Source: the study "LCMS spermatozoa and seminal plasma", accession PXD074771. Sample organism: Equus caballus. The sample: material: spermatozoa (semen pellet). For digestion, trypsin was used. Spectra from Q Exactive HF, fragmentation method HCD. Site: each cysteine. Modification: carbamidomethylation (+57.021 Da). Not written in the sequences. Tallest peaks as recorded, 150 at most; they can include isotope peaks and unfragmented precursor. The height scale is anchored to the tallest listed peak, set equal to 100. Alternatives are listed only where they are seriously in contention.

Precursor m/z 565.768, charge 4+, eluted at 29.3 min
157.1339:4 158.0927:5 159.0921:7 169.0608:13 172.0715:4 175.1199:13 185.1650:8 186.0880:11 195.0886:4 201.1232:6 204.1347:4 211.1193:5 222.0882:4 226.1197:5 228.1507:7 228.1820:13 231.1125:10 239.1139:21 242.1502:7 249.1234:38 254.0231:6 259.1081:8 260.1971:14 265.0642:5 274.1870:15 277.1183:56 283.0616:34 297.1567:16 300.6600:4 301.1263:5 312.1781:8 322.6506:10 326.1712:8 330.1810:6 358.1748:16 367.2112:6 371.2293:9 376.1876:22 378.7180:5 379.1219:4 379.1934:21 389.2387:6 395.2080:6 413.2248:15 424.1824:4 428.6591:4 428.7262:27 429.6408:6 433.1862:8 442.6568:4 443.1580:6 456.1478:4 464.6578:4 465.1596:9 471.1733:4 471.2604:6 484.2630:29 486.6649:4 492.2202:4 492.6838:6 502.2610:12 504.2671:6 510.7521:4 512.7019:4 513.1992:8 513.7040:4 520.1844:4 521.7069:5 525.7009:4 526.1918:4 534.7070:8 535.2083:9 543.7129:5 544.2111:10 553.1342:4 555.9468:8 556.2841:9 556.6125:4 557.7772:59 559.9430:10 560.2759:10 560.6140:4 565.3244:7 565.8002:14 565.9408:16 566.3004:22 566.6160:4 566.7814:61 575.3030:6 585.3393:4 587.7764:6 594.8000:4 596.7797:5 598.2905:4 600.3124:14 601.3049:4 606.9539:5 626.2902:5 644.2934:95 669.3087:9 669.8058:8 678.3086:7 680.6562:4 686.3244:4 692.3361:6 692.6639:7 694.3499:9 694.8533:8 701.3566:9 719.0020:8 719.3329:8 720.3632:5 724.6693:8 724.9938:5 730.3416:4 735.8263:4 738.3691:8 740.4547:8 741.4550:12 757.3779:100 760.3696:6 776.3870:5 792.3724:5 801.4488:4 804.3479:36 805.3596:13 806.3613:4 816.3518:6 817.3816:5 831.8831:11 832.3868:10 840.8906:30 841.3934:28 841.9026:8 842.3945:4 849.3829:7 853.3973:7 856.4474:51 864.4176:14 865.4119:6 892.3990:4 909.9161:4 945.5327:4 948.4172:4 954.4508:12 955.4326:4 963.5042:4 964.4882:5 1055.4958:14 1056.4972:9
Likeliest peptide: ANGVTHPIDYHTTDYADEIK
Certainty: near certain, 99%
Modified residues: none | Calculated mass: 2259.0444 Da | Explained intensity: 16% | Taxon: Equus caballus | Observed mass: 2259.043 Da
Marked peaks: 158.0927 [a2]; 169.0608 [b2-NH3]; 186.0880 [b2]; 260.1971 [y2]; 371.2293 [y3-H2O]; 389.2387 [y3]; 504.2671 [y4]; 575.3030 [y5]; 587.7764 [y10-H2O++]; 596.7797 [y10++]; 669.3087 [y11-H2O++]; 669.8058 [y11-H2O++ M+1]; 678.3086 [y11++]; 692.3361 [y18+++]; 720.3632 [y6-H2O]; 730.3416 [y19+++]; 735.8263 [y12++]; 738.3691 [y6]; 792.3724 [y13++]; 831.8831 [y14-H2O++]; 832.3868 [y14-H2O++ M+1]; 840.8906 [y14++]; 841.3934 [y14++ M+1]; 841.9026 [y14++ M+2]; 853.3973 [y7]; 954.4508 [y8]; 1055.4958 [y9]; 1056.4972 [y9 M+1]